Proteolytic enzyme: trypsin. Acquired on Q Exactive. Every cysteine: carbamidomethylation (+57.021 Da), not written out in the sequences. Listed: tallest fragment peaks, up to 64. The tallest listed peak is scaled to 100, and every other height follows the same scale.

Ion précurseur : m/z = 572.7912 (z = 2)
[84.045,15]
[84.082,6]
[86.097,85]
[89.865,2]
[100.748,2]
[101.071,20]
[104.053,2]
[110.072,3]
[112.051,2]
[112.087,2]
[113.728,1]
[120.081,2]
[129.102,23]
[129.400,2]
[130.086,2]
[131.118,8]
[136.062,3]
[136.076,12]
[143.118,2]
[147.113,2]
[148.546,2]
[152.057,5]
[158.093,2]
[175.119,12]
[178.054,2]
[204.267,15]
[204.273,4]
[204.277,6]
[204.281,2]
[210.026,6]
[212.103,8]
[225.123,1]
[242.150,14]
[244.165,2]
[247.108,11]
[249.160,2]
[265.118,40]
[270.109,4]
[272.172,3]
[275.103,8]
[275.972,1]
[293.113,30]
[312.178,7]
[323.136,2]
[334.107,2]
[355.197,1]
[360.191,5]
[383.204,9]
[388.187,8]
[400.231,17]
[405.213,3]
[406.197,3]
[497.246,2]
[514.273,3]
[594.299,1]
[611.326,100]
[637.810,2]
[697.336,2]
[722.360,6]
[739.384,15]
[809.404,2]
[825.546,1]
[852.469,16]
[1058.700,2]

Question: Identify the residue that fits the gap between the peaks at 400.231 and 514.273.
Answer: Here the gap is 114.042, a match for asparagine (N) with its residue mass of 114.043.

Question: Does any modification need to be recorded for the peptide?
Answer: No.

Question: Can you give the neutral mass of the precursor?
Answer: 1143.568 Da, found by subtracting 1.00728 from the m/z and multiplying the difference by 2.

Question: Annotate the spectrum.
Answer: 175.12 = y1, 400.23 = y4, 514.27 = y5, 611.33 = y6, 739.38 = y7, 852.47 = y8, 293.11 = b2, 406.20 = b3, 158.09 = y1-NH3, 383.20 = y4-NH3, 497.25 = y5-NH3, 594.30 = y6-NH3, 722.36 = y7-NH3, 275.10 = b2-H2O, 388.19 = b3-H2O, 265.12 = a2, 212.10 = internal PN, 242.15 = internal LQ, 405.21 = internal YLQ, 84.05 = immonium E-H2O, 86.10 = immonium L/I, 101.07 = immonium Q, 112.09 = immonium R-NH3, 136.08 = immonium Y

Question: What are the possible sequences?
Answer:
#1 EYLQPNPGAR 99%

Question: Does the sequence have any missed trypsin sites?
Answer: Zero missed sites.

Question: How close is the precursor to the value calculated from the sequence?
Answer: The computed m/z is 572.7909; the error is therefore +0.5 ppm.

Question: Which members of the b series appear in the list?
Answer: b2 and b3.